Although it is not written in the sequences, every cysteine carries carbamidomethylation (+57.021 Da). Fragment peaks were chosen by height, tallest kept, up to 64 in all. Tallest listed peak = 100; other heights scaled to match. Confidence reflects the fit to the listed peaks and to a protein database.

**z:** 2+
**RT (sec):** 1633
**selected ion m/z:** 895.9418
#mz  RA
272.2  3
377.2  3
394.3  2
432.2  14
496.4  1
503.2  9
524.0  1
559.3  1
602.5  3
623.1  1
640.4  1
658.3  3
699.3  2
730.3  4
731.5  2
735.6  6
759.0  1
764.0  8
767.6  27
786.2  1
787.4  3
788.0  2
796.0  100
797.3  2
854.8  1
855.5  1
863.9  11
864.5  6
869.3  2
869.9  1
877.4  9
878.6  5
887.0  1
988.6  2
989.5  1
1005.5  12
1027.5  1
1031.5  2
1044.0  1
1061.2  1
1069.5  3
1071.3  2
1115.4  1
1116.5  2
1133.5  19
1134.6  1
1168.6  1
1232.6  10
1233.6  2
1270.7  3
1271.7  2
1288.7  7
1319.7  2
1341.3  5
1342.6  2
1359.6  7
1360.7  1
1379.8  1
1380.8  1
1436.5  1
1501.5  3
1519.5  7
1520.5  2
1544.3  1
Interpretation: SIGPGFVQQM(ox)QVACPR
Probability correct: 0.99
Mods: oxidation on M10
Formula: C76H123N23O23S2
Explained intensity: 70%
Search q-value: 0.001
Protein match: Chaperone protein DnaJ, putative (30J2.30, Q585V4)
Position in protein: 167-182
Observed mass: 1789.869 Da
Peaks accounted for: 272.2 -> y2; 432.2 -> y3; 503.2 -> y4; 602.5 -> y5; 658.3 -> b7; 730.3 -> y6; 731.5 -> y6 13C; 767.6 -> y13^2; 796.0 -> y14^2; 877.4 -> y7; 878.6 -> y7 13C; 1005.5 -> y8; 1133.5 -> y9; 1134.6 -> y9 13C; 1232.6 -> y10; 1233.6 -> y10 13C; 1270.7 -> b12-H2O; 1288.7 -> b12; 1342.6 -> b13-NH3; 1359.6 -> b13; 1360.7 -> b13 13C

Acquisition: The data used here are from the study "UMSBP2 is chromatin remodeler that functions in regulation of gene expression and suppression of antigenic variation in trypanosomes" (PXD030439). The sample originates from Trypanosoma brucei. The study examines whether the Trypanosoma brucei zinc-finger protein UMSBP2 acts as a chromatin remodeler. Proteins binding UMSBP2 were captured from cell lysate on an affinity column carrying UMSBP2, eluted with high salt, separated by SDS-PAGE, and gel bands were identified by LC-MS/MS. Sample details: material: cell lysate; treatment: affinity pull-down with TbUMSBP2 bait; extract: high-salt eluate, SDS-PAGE gel band, tryptic digest. Digested with trypsin. Acquisition: CID on LTQ Orbitrap. Low-resolution MS/MS; allow 0.5 m/z on fragment masses.